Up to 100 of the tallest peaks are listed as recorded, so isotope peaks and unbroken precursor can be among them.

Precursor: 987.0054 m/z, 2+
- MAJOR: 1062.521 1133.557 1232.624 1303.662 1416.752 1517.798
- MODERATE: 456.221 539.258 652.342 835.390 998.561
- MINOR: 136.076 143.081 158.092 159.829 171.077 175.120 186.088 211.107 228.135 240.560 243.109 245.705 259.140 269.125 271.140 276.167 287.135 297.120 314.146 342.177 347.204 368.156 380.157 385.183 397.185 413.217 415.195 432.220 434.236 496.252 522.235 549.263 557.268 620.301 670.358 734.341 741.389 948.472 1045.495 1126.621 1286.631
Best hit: [+43.0058]-VQNATLAVANITNADSATR (85%)
Mods: carbamylation on the N-terminus; Theoretical neutral mass: 1971.9974 Da; Mass error: -0.6 ppm; Backbone bonds with an ion: 18 of 18; Source protein: Stomatin (STOM, P27105); Taxon: Homo sapiens; Observed mass: 1971.996 Da
Peaks accounted for: y1 +R = 175.12, y2 +T = 276.17, y3 +A = 347.20, y4 +S = 434.24, y5 +D = 549.26, y6 +A = 620.30, y7 +N = 734.34, y8 +T = 835.39, y9 +I = 948.47, y10 +N = 1062.52, y11 +A = 1133.56, y12 +V = 1232.62, y13 +A = 1303.66, y14 +L = 1416.75, y15 +T = 1517.80, b1 +[+43.0058]-V = 143.08, b2 +Q = 271.14, b3 +N = 385.18, b4 +A = 456.22, b5 +T = 557.27, b6 +L = 670.36, b7 +A = 741.39, y1-NH3 = 158.09, y2-NH3 = 259.14, y10-NH3 = 1045.50, y13-NH3 = 1286.63, b3-NH3 = 368.16, b5-H2O = 539.26, NA internal = 186.09, NI internal = 228.14, QN internal = 243.11, NAT-H2O internal = 269.13, NAT internal = 287.14, QNA internal = 314.15, QNAT internal = 415.20

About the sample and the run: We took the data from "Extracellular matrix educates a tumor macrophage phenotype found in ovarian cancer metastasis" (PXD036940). The sample analysed here came from Homo sapiens. Conditions of this sample: clinical group: ovarian cancer metastasis; extract: ECM enrichment, urea solubilization, trypsin digest. Proteolysis was carried out with trypsin. Spectra from Q Exactive.